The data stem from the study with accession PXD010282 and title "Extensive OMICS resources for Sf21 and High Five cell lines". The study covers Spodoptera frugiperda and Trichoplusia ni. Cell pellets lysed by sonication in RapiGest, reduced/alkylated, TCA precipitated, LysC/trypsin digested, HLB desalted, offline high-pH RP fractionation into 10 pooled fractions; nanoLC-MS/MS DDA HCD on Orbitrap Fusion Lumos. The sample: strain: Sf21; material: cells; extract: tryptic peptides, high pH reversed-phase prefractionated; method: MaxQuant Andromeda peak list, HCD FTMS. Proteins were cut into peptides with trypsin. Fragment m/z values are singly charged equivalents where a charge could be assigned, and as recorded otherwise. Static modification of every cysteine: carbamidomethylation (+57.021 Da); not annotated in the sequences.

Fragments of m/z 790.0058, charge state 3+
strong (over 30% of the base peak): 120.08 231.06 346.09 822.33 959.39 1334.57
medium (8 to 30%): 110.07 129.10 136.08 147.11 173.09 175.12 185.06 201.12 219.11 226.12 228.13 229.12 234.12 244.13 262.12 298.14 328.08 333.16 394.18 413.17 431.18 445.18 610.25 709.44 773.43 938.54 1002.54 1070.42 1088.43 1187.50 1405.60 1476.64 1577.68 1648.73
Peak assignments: 147.11 -> y1 +K; 394.18 -> y3 +CS; 610.25 -> y5 +TD; 822.33 -> y7 +PD; 959.39 -> y8 +H; 1088.43 -> y9 +E; 1187.50 -> y10 +V; 1334.57 -> y11 +F; 1405.60 -> y12 +A; 1476.64 -> y13 +A; 1577.68 -> y14 +T; 1648.73 -> y15 +A; 231.06 -> b2 +DN[Deamidated]; 346.09 -> b3 +D; 129.10 -> y1-H2O; 1070.42 -> y9-H2O; 328.08 -> b3-H2O; 173.09 -> int AT; 201.12 -> int DI-CO; 219.11 -> int FA; 226.12 -> int ATA-H2O; 228.13 -> int IN; 229.12 -> int DI; 234.12 -> int NF-CO; 244.13 -> int ATA; 262.12 -> int NF; 333.16 -> int NFA; 110.07 -> H immonium; 120.08 -> F immonium
Top candidate: DN[Deamidated]DINFATAAFVEHPDTDCSK (very high, 98%)
PTMs: deamidation on N2 | Monoisotopic mass: 2366.9961 Da | Precursor error: -0.2 ppm | Bonds covered: 14 of 20 | Order taken from the database: D1-N2, I4-F6, P15-D16, T17-D18, C19-S20